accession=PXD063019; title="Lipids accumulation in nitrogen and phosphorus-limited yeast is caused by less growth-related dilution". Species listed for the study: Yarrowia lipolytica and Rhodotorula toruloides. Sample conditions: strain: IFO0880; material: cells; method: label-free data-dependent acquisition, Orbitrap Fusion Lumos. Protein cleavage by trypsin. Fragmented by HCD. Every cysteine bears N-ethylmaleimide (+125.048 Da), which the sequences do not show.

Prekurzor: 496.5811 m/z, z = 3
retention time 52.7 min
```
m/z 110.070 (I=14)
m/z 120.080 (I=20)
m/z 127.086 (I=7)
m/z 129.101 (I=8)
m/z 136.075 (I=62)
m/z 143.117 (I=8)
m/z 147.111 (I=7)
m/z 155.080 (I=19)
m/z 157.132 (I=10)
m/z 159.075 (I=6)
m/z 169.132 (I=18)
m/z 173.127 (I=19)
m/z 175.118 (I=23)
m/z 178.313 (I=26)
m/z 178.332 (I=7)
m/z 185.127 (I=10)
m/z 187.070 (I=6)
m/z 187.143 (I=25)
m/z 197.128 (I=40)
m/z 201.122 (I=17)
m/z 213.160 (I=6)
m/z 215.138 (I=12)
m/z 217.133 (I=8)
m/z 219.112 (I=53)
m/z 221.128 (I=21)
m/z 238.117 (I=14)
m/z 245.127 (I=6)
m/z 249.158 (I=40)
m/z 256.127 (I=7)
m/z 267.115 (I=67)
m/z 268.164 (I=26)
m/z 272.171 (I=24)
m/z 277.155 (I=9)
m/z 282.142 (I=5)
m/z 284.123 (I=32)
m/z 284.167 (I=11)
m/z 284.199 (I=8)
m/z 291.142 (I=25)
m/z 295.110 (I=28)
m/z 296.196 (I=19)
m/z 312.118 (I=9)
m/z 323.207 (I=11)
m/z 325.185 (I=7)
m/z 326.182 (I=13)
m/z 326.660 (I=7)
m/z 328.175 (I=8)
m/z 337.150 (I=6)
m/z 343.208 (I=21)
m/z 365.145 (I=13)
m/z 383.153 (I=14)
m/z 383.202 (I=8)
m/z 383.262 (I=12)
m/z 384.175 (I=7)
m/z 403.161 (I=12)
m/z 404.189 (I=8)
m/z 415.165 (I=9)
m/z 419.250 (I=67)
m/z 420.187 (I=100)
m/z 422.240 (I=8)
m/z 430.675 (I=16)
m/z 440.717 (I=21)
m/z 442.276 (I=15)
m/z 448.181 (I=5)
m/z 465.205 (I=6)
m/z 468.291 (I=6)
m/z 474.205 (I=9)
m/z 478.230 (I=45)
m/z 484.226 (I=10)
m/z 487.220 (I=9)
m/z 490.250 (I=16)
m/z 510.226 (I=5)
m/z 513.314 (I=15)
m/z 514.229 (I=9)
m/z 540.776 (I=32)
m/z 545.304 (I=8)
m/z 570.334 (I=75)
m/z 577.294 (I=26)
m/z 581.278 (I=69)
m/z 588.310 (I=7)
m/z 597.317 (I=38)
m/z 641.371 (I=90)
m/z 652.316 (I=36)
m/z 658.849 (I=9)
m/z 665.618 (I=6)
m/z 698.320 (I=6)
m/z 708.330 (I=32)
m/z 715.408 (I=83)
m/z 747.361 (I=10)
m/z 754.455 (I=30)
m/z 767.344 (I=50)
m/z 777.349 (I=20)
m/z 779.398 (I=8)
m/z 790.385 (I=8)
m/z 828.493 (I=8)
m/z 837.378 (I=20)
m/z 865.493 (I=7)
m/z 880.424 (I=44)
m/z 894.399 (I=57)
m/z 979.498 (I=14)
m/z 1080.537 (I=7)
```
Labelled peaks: 484.226 y4, 581.278 y5, 291.142 y5 2+, 652.316 y6, 326.660 y6 2+, 767.344 y7, 384.175 y7 2+, 880.424 y8, 440.717 y8 2+, 979.498 y9, 490.250 y9 2+, 1080.537 y10, 540.776 y10 2+, 597.317 y11 2+, 295.110 b2, 282.142 y5-H2O 2+, 588.310 y11-H2O 2+, 267.115 a2, 284.123 internal-DAP, 110.070 immonium H, 136.075 immonium Y
Likeliest peptide: YMITVIDAPGHRD 0.99
PTMs: none
Monoisotopic mass: 1486.7238 Da
Explained intensity: 28%
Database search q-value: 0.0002
Specificity: one end was not made by the enzyme
Order not shown by the fragments: Y1-M2, G10-D13